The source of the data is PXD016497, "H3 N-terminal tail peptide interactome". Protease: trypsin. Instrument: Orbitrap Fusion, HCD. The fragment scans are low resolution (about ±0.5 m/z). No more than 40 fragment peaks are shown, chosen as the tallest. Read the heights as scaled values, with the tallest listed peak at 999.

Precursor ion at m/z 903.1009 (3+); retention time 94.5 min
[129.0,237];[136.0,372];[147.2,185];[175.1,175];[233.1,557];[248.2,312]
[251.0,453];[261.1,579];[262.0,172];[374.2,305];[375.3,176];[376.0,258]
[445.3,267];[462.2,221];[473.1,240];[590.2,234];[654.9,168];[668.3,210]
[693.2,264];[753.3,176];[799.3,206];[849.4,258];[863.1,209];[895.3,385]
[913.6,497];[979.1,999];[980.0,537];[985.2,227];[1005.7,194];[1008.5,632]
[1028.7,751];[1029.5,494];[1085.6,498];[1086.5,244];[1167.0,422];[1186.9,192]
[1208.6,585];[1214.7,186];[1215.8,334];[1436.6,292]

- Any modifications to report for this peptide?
  No.

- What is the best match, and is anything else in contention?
  DYPYLVMEGTDDGRLLEYDTLTK [0.99]

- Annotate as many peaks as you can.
  m/z 129.0: y_1-18
m/z 136.0: Imm-Y
m/z 147.2: y_1
m/z 248.2: y_2
m/z 251.0: a_2
m/z 261.1: b_2-18
m/z 376.0: b_3
m/z 445.3: y_4-17
m/z 462.2: y_4
m/z 654.9: y_11^2+
m/z 849.4: y_15^2+
m/z 913.6: y_16^2+
m/z 979.1: y_17^2+
m/z 1028.7: y_18^2+
m/z 1167.0: y_20^2+

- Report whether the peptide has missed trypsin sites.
  1, namely after R14.

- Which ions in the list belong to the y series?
  y1, y2, y4, y11, y15, y16, y17, y18 and y20.

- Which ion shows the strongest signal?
  m/z 979.1 is y_17^2+: the last 17 residues (MEGTDDGRLLEYDTLTK), charge 2+.